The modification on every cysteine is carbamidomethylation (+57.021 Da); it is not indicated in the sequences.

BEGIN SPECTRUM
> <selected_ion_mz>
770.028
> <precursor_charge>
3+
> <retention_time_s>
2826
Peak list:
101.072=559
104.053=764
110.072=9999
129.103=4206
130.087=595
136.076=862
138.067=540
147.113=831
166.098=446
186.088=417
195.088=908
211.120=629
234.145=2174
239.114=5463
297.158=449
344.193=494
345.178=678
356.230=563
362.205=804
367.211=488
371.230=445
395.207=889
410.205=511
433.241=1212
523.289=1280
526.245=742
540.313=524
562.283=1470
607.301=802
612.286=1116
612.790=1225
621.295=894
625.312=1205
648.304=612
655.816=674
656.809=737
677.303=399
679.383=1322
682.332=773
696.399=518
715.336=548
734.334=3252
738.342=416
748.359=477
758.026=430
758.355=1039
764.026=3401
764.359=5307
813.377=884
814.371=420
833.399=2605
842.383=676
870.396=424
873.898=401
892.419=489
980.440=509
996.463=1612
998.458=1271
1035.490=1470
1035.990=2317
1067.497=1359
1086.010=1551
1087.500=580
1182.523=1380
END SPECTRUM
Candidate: HTGVMVGMGQKDAYVGDEAQSK
Confidence: secure
Modifications: none
Formula: C96H154N28O34S2
Calculated monoisotopic mass: 2307.0624 Da
Share of listed intensity explained: 87%
Cleavages seen: 20 of 21
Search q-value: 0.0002
Stretches of unproven order: G3-V4
Explained peaks: 101.072 [immonium Q], 104.053 [immonium M], 110.072 [immonium H], 129.103 [y1-H2O], 130.087 [y1-NH3], 136.076 [immonium Y], 147.113 [y1], 186.088 [int(GQ)], 211.120 [a2], 234.145 [y2], 239.114 [b2], 344.193 [y3-H2O], 345.178 [y3-NH3], 362.205 [y3], 367.211 [a4], 395.207 [b4], 433.241 [y4], 526.245 [b5], 562.283 [y5], 607.301 [b6-H2O], 612.286 [b12-H2O++], 612.790 [b12-H2O++ isotope], 621.295 [b12++], 625.312 [b6], 648.304 [b13-NH3++], 655.816 [y12++], 656.809 [b13++], 677.303 [y6], 682.332 [b7], 734.334 [y7], 738.342 [b14++], 748.359 [y14++], 764.026 [p-H2O+++], 764.359 [p-NH3+++], 813.377 [b8], 833.399 [y8], 842.383 [y16++], 870.396 [b9], 873.898 [b17++], 980.440 [b10-H2O], 996.463 [y9], 998.458 [b10], 1035.490 [y20++], 1035.990 [y20++ isotope], 1067.497 [y10], 1086.010 [y21++], 1182.523 [y11]

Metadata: The sample was sourced from Marchantia polymorpha. Digestion of the proteins employed trypsin. The fragmentation method was HCD, and the measurements were made on Q Exactive.